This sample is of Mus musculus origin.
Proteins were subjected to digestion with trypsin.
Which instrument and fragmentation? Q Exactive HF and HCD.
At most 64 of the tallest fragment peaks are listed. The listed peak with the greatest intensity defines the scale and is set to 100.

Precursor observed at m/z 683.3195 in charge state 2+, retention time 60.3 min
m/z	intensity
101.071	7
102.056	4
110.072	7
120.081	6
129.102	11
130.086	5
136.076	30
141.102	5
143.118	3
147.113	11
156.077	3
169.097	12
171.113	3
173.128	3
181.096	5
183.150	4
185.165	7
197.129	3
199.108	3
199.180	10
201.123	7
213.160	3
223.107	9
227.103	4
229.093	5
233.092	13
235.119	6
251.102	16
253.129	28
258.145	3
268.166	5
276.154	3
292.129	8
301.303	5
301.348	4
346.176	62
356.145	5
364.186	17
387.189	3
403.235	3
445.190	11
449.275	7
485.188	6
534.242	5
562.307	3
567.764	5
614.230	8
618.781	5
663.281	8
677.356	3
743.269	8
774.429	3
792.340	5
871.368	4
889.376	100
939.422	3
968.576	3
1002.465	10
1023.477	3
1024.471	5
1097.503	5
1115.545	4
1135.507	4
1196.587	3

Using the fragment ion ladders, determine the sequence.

Precursor (2+) at m/z 683.3195: neutral mass 1364.624 Da.

Start at 19.018 (water plus a proton) and follow the y series from the C-terminus:
y1 147.113: +128.095 = K
y2 276.154: +129.041 = E
y4 534.242: +258.088 = a gap consistent with E + E
y5 663.281: +129.039 = E
y7 889.376: +226.095 = a gap, perhaps E + P
y8 1002.465: +113.089 = L/I
y9 1115.545: +113.080 = L/I
Last y ion to whole peptide (MH+): 250.09 = a gap, perhaps C + F, or S + Y

Take a proton (1.007) as the start and read the b series from the N-terminus:
b2 251.102: +250.095 = a gap, perhaps C + F, or S + Y
b3 364.186: +113.084 = L/I

Result: [gap 250.095]LL[gap 226.095]E[gap 258.088]EK, incomplete where a mass is shown. L = Leu or Ile.

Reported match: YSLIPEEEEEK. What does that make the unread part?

Gap 250.095 -> YS (250.095)
Gap 226.095 -> PE (226.095)
Gap 258.088 -> EE (258.085)
The whole peptide comes to 1364.635 Da, against 1364.624 measured.

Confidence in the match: 0.90
Annotation:
- imm E, 102.056
- y1-H2O, 129.102
- y1-NH3, 130.086
- imm Y, 136.076
- y1, 147.113
- internal SL-CO, 173.128
- internal PE-CO, 199.108
- internal SL, 201.123
- a2, 223.107
- internal PE, 227.103
- b2-H2O, 233.092
- b2, 251.102
- y2-H2O, 258.145
- y2, 276.154
- b3-H2O, 346.176
- internal PEE, 356.145
- b3, 364.186
- y3-H2O, 387.189
- y7^2, 445.190
- internal PEEE, 485.188
- y4, 534.242
- internal PEEEE, 614.230
- y5, 663.281
- internal PEEEEE, 743.269
- y7-H2O, 871.368
- y7, 889.376
- y8, 1002.465
- y9, 1115.545